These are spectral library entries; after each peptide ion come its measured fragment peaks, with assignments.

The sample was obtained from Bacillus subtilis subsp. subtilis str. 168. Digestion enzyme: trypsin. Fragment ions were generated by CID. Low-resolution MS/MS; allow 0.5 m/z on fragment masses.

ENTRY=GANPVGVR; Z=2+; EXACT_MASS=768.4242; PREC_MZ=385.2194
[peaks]
527.36;100% y5
321.18;95% y6²⁺
376.01;43% precursor-H2O²⁺
376.74;40%
243.10;19% b3
641.40;16% y6
331.23;9% y3
439.31;5% b5
312.60;5%
129.03;4% b2
368.04;4%
175.17;4% y1
367.11;3%
264.24;3% y5²⁺
564.33;3%
595.19;3%
352.57;3%
621.41;3%
362.00;3%
563.46;3%
251.10;3%
215.14;2% a3
430.34;2% y4
343.54;2%
353.24;2%
422.18;2%
620.53;2%
496.33;1%
148.02;1%
623.33;1%
363.03;1%
311.21;1%
519.40;1%
349.42;1%
298.71;1%
323.22;1%
274.22;1%
324.21;1%
270.29;1%
423.36;1%
498.33;1%
198.14;1%
340.31;1%
Probability: 99%

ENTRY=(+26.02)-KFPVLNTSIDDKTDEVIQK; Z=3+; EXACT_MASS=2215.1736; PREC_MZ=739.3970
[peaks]
892.51;100%
958.30;85% y17²⁺
587.35;31%
1005.56;29%
1031.84;21% y18²⁺
474.38;19%
959.19;18%
1104.71;15%
832.55;9% y7
556.32;7%
730.27;7%
1032.74;7%
727.87;6%
731.14;6%
375.28;6%
803.75;6%
574.40;6%
721.44;6%
559.35;5%
538.55;5% y9²⁺
616.51;5% y5
915.29;5% b16²⁺
569.48;4%
722.45;4%
949.44;4%
542.43;4%
456.34;4%
725.24;4%
972.07;4%
834.72;4%
792.62;3%
1093.74;3%
1141.86;3% b10
860.24;3% y15²⁺
1006.47;3%
1075.68;3% y9
276.22;3%
302.20;3% b2
511.44;3%
865.75;3% b15²⁺
488.38;3%
950.24;3%
708.21;3%
833.51;3% y7 isotope
446.41;3%
1191.69;3%
906.52;3%
1190.77;3% y10
667.95;2%
910.00;2%
1256.83;2% b11
801.26;2%
1257.89;2% b11 isotope
674.71;2%
963.78;2%
529.47;2%
652.62;2% y11²⁺
532.39;2%
843.71;2%
257.15;2%
388.30;2% y3
487.38;2% y4
728.59;2%
602.49;2%
Probability: 85%